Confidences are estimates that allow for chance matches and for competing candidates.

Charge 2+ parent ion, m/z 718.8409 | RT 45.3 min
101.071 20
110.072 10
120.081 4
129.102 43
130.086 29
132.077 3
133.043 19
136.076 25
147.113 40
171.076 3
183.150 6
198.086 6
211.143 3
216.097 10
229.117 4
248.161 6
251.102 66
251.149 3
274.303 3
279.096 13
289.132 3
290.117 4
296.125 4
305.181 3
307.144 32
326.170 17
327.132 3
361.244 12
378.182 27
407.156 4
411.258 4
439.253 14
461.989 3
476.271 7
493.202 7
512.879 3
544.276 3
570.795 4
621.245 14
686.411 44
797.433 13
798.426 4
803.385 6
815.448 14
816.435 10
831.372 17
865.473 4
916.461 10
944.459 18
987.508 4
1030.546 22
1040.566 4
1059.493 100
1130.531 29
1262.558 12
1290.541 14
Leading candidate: C(pyrocam)TGYRPIIDAC(cam)K, 65%
Peak annotations: 129.102 [y1-H2O], 130.086 [y1-NH3], 133.043 [Imm-C(cam)], 136.076 [Imm-Y], 147.113 [y1], 183.150 [internal PI-CO], 211.143 [internal PI], 229.117 [internal ID], 289.132 [y2-H2O], 290.117 [y2-NH3], 307.144 [y2], 378.182 [y3], 439.253 [internal PIID], 493.202 [y4], 621.245 [b5], 798.426 [y7-H2O], 803.385 [a7], 816.435 [y7], 831.372 [b7], 944.459 [b8], 1059.493 [b9], 1130.531 [b10], 1262.558 [a11], 1290.541 [b11]

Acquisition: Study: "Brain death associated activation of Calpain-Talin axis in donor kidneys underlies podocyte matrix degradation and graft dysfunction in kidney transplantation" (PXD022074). Organism: Homo sapiens. The sample: run type: fraction series; material: kidney cortex biopsy, pooled; fraction: gel slice 06. The proteins underwent trypsin digestion. What were the spectra measured on? Q Exactive HF.